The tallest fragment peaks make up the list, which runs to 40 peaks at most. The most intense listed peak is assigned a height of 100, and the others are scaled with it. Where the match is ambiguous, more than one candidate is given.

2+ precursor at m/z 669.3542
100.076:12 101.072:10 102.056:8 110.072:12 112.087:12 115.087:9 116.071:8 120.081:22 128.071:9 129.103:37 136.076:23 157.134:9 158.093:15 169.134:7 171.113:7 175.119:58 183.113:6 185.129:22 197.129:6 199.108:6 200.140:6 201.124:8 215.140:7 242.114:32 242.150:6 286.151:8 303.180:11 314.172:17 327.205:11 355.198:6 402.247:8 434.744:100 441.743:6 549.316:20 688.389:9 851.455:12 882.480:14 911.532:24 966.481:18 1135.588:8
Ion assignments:
y1	175.119
y3	303.180
y4	402.247
y5	549.316
y7^2	434.744
b1	128.071
b2	242.114
b3	355.198
y1-17	158.093
y3-17	286.151
y6-17	688.389
y7-17	851.455
y8-17	966.481
a1	100.076
a3	327.205
imm R-17	112.087
imm F	120.081
imm Y	136.076
Candidate sequences:
* (+27.99)-VNLDYRFVGAR: 90%
PTMs: formylation on the N-terminus
Monoisotopic mass: 1336.6888 Da
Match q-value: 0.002
Taxon: Nitrospira moscoviensis
Residues the ladder does not order: Y5-R6, G9-A10

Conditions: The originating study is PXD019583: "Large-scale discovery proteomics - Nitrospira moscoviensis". Sample organism: Nitrospira moscoviensis. Proteins were digested with trypsin. The experiment used Q Exactive as its mass spectrometer.